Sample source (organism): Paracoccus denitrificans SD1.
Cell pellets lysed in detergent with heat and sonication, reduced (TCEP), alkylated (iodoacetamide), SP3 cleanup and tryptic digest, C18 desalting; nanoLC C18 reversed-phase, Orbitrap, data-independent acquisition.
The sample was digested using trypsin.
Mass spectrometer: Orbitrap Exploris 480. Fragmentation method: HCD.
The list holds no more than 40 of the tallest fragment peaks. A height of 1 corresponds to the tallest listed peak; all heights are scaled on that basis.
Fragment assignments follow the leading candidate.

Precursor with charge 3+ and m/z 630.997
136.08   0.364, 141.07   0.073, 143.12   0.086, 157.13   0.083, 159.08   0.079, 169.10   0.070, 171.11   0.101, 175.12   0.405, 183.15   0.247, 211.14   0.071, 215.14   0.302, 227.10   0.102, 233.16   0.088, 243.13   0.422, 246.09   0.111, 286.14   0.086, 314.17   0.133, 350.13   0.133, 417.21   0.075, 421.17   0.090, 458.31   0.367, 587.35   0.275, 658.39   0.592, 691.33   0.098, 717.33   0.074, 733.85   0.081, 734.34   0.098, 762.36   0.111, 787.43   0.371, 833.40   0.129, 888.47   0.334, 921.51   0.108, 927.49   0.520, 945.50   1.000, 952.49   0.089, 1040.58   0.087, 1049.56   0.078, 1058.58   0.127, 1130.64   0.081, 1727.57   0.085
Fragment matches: 175.12 y1; 458.31 y4; 587.35 y5; 658.39 y6; 787.43 y7; 888.47 y8; 945.50 y9; 1058.58 y10; 243.13 b2; 314.17 b3; 691.33 b6; 762.36 b7; 833.40 b8; 927.49 y9-H2O; 1040.58 y10-H2O; 215.14 a2; 141.07 internal GT-H2O; 143.12 internal AV-CO; 159.08 internal GT; 171.11 internal AV; 286.14 internal AVD; 350.13 internal DYA; 421.17 internal DYAA; 136.08 Y immonium
Interpretation: IEAVDYAAIGTEAEGILR
Reliability: 99%
Chemical formula: C83H135N21O29 | Cleavages seen: 12 of 17 | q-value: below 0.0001 | Protein match: Mammalian cell entry related domain protein (Pden_2692, A1B5I5) | Position in protein: 546-563 | Measured neutral mass: 1889.969 Da | Order taken from the database: I1-E2, V4-Y6, G15-L17